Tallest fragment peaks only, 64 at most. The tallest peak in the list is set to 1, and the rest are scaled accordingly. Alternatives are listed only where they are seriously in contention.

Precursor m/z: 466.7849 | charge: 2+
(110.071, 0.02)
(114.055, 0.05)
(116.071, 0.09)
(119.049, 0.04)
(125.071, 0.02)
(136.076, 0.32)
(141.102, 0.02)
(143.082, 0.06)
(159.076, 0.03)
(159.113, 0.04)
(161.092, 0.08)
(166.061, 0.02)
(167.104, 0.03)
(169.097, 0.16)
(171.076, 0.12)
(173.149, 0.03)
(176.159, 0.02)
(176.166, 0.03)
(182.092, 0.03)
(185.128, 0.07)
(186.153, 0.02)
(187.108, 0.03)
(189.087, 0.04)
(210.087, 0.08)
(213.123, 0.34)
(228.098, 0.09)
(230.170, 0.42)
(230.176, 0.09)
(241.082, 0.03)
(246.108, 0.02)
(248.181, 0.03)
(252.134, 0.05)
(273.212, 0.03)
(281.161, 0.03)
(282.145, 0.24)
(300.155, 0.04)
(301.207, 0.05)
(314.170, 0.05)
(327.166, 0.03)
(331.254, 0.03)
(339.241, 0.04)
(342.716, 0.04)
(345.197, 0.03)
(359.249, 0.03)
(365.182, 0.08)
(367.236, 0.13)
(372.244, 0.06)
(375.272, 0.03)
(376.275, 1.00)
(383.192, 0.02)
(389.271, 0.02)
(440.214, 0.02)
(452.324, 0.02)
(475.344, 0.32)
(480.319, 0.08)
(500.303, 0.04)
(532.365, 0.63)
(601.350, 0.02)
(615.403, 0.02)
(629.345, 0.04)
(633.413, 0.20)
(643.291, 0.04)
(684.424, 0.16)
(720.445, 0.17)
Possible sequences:
1) (+42.01)-AVSTGVK(+229.16) (very high)
Modified residues: acetylation on the N-terminus and a TMT 6/10/11-plex tag on K7; Calculated monoisotopic mass: 931.5541 Da; Precursor error: +1.2 ppm; Backbone bonds with an ion: 6 of 6; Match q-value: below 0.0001; Residues the ladder does not order: none
Assignments:
(110.071, 0.02) = none
(114.055, 0.05) = b1
(116.071, 0.09) = none
(119.049, 0.04) = none
(125.071, 0.02) = none
(136.076, 0.32) = none
(141.102, 0.02) = none
(143.082, 0.06) = none
(159.076, 0.03) = internal TG
(159.113, 0.04) = internal VS-CO
(161.092, 0.08) = internal ST-CO
(166.061, 0.02) = none
(167.104, 0.03) = none
(169.097, 0.16) = internal VS-H2O
(171.076, 0.12) = internal ST-H2O
(173.149, 0.03) = none
(176.159, 0.02) = none
(176.166, 0.03) = none
(182.092, 0.03) = none
(185.128, 0.07) = a2
(186.153, 0.02) = none
(187.108, 0.03) = internal VS
(189.087, 0.04) = internal ST
(210.087, 0.08) = none
(213.123, 0.34) = b2
(228.098, 0.09) = internal STG-H2O
(230.170, 0.42) = intact tag
(230.176, 0.09) = none
(241.082, 0.03) = none
(246.108, 0.02) = internal STG
(248.181, 0.03) = none
(252.134, 0.05) = none
(273.212, 0.03) = none
(281.161, 0.03) = none
(282.145, 0.24) = b3-H2O
(300.155, 0.04) = b3
(301.207, 0.05) = none
(314.170, 0.05) = none
(327.166, 0.03) = none
(331.254, 0.03) = none
(339.241, 0.04) = none
(342.716, 0.04) = none
(345.197, 0.03) = none
(359.249, 0.03) = y1-NH3
(365.182, 0.08) = none
(367.236, 0.13) = none
(372.244, 0.06) = none
(375.272, 0.03) = none
(376.275, 1.00) = y1
(383.192, 0.02) = b4-H2O
(389.271, 0.02) = none
(440.214, 0.02) = b5-H2O
(452.324, 0.02) = none
(475.344, 0.32) = y2
(480.319, 0.08) = none
(500.303, 0.04) = none
(532.365, 0.63) = y3
(601.350, 0.02) = none
(615.403, 0.02) = y4-H2O
(629.345, 0.04) = none
(633.413, 0.20) = y4
(643.291, 0.04) = none
(684.424, 0.16) = none
(720.445, 0.17) = y5

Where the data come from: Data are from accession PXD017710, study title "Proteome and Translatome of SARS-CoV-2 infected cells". Derived from Homo sapiens. Sample details: run type: fraction series; material: cells; fraction: 2. Enzyme: trypsin. For these measurements the instrument was Q Exactive HF and fragmentation was done by HCD.